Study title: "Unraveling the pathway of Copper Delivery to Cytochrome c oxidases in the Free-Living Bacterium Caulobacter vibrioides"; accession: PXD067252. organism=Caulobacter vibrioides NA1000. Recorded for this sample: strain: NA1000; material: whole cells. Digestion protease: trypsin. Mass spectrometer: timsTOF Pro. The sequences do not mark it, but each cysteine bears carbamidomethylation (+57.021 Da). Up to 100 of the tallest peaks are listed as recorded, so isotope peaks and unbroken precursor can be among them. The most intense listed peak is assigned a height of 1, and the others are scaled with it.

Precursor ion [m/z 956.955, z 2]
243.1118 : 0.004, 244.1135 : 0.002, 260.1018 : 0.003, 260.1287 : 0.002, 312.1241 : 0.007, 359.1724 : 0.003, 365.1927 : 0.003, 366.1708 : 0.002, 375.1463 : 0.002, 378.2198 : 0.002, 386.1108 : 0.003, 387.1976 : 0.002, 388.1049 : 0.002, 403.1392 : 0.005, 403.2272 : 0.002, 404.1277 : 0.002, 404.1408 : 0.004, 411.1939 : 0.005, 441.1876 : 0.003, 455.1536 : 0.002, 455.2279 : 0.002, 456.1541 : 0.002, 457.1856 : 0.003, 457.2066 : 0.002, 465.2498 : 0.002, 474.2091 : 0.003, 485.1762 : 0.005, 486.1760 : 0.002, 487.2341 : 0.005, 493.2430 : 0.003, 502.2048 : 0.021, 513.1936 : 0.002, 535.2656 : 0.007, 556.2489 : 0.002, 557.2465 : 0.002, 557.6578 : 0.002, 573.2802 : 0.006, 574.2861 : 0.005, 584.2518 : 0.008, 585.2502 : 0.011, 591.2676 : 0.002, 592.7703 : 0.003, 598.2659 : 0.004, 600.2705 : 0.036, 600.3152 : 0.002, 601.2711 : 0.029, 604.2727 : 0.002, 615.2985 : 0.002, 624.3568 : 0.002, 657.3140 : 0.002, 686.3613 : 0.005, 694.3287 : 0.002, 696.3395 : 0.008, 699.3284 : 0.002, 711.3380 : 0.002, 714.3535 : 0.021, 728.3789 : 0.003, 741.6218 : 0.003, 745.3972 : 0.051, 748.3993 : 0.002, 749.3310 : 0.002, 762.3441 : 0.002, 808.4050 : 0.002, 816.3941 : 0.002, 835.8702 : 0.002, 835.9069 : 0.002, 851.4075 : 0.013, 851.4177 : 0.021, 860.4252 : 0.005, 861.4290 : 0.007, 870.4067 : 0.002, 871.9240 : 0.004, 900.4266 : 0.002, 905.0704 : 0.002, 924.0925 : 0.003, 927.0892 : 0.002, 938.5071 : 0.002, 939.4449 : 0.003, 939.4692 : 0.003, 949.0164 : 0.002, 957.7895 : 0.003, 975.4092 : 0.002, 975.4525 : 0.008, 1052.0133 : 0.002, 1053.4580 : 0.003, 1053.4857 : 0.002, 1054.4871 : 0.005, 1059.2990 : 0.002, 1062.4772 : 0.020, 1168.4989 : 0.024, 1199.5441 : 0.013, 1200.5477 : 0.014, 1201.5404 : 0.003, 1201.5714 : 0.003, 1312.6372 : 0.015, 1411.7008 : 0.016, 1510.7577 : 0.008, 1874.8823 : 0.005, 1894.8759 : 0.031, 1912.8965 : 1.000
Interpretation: NGACVVIHSDDPIMTQR - 90%
Modifications: only the fixed ones
Formula: C78H129N25O27S2
Monoisotopic mass: 1911.8931 Da
Matched intensity: 84%
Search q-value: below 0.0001
Species: Caulobacter vibrioides
Observed mass: 1911.895 Da
Residues the ladder does not order: N1-A3, P12-I13, M14-R17
Annotated peaks:
| m/z | ion |
|---|---|
| 243.1118 | b3 |
| 386.1108 | b4-NH3 |
| 387.1976 | y3-NH3 |
| 403.1392 | b4 |
| 474.2091 | a5 |
| 485.1762 | b5-NH3 |
| 486.1760 | b5-NH3 isotope |
| 502.2048 | b5 |
| 535.2656 | y4 |
| 584.2518 | b6-NH3 |
| 591.2676 | y10-H2O 2+ |
| 600.2705 | y10 2+ |
| 686.3613 | a7 |
| 696.3395 | b7-H2O |
| 714.3535 | b7 |
| 728.3789 | y6-NH3 |
| 745.3972 | y6 |
| 835.9069 | y14 2+ |
| 851.4177 | b8 |
| 860.4252 | y7 |
| 975.4525 | y8 |
| 1053.4857 | b10 |
| 1062.4772 | y9 |
| 1168.4989 | b11 |
| 1199.5441 | y10 |
| 1200.5477 | y10 isotope |
| 1312.6372 | y11 |
| 1411.7008 | y12 |
| 1510.7577 | y13 |
| 1912.8965 | prec |